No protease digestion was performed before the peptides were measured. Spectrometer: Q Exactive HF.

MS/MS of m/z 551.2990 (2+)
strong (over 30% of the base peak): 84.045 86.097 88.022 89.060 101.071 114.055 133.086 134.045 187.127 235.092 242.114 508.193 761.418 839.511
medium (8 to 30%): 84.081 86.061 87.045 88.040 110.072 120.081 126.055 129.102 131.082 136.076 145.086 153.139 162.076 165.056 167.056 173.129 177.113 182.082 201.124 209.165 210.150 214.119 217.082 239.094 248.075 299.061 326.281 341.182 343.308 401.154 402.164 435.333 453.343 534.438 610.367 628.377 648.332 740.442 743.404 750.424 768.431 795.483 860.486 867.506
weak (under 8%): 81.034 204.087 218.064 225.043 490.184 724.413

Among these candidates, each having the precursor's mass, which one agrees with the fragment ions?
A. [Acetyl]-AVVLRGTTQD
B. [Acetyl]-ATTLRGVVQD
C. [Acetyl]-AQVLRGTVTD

The peptide is [Acetyl]-AQVLRGTVTD (C). b and y ions that find a matching peak: 2 for A, 2 for B and 11 for C.

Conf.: 0.99
Identified fragments: y1 at 134.05, y2 at 235.09, y6 at 648.33, y7 at 761.42, y8 at 860.49, b1 at 114.06, b2 at 242.11, b3 at 341.18, b5 at 610.37, b7 at 768.43, b8 at 867.51, y2-18 at 217.08, y7-18 at 743.40, b7-18 at 750.42, a1 at 86.06, a2 at 214.12, a7 at 740.44, a8 at 839.51, Q-17 immonium at 84.05, L/I immonium at 86.10, D immonium at 88.04, Q immonium at 101.07